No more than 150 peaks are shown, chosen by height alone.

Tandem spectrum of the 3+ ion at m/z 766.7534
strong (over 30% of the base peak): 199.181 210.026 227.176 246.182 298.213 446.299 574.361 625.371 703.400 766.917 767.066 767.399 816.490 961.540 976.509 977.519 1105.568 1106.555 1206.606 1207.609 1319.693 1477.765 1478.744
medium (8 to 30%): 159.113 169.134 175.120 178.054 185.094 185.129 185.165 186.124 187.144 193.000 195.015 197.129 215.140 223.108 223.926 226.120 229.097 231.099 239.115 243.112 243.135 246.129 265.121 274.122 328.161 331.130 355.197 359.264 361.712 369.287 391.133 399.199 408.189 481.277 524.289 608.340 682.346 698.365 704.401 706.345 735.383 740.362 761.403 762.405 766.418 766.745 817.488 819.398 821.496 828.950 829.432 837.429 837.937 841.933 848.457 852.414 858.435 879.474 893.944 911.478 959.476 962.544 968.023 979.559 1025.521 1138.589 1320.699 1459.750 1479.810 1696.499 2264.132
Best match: ILAVGGNPVGTLTEC[Carbamidomethyl]LEQSIVK [very strong]
Mass error: +3.6 ppm; Explained intensity: 56%; Backbone bonds with an ion: 14 of 21; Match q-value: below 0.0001; Protein: DNA starvation/stationary phase protection protein (dps, W8TUK8); Residues: 62-83; Residues whose order the peaks leave open: V4-N7, P8-V9, G10-T11, V21-K22
Fragment matches:
ion	m/z
int PV-28	169.134
int LA	185.129
int PV	197.129
a_2	199.181
y_4-17^2+	215.140
b_2	227.176
int TE	231.099
int LE	243.135
int C[Carbamidomethyl]L-28	246.129
y_2	246.182
int C[Carbamidomethyl]L	274.122
b_3	298.213
int VGGN	328.161
int PVGT	355.197
y_3	359.264
y_4	446.299
y_5	574.361
b_7-17	608.340
b_7	625.371
y_6	703.400
y_6 M+1	704.401
y_7	816.490
y_7 M+1	817.488
b_9	821.496
y_15^2+	837.429
y_15^2+ M+1	837.937
y_8-17	959.476
b_11-18	961.540
b_11-18 M+1	962.544
y_8	976.509
y_8 M+1	977.519
b_11	979.559
y_9	1105.568
y_10	1206.606
y_10 M+1	1207.609
y_11	1319.693
y_11 M+1	1320.699
y_13-18	1459.750
y_13	1477.765

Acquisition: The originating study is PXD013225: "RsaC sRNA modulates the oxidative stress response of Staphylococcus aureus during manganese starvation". The specimen is from Staphylococcus aureus. Sample details: material: cytoplasmic proteins; method: label-free nanoLC-MS/MS. Peptides were generated by digestion with trypsin.